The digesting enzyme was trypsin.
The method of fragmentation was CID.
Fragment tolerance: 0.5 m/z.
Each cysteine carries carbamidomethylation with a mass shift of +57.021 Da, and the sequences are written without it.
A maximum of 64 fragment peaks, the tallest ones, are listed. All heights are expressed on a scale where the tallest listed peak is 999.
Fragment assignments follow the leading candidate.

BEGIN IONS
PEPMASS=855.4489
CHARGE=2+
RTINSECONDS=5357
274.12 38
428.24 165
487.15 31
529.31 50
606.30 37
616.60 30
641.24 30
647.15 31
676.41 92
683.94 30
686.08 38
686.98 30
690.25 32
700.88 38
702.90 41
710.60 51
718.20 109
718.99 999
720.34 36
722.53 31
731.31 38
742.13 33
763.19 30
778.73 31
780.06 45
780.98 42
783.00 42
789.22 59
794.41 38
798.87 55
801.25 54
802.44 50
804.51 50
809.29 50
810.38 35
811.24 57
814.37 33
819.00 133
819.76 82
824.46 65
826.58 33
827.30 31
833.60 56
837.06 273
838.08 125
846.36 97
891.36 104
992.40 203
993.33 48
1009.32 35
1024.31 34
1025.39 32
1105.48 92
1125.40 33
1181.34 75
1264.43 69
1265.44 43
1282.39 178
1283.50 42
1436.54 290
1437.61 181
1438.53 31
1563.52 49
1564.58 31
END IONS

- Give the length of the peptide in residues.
  15 residues.

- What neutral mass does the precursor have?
  By the relation M = (m/z − 1.00728) × 2, M is 1708.883 Da.

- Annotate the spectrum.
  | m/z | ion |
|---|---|
| 274.12 | b_2 |
| 428.24 | y_4 |
| 529.31 | y_5 |
| 676.41 | y_6 |
| 690.25 | a_6 |
| 718.20 | b_6 |
| 718.99 | y_13^2 |
| 798.87 | y_14^2 |
| 801.25 | b_7-H2O |
| 804.51 | y_7 |
| 819.00 | b_7 |
| 846.36 | precursor-H2O^2 |
| 891.36 | y_8 |
| 992.40 | y_9 |
| 993.33 | y_9 isotope |
| 1105.48 | y_10 |
| 1181.34 | b_10 |
| 1264.43 | b_11-H2O |
| 1282.39 | b_11 |
| 1283.50 | b_11 isotope |
| 1436.54 | y_13 |
| 1437.61 | y_13 isotope |
| 1563.52 | b_14 |
| 1564.58 | b_14 isotope |

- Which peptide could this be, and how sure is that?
  LCPSFITSQFTPALK
Assignment confidence: 99%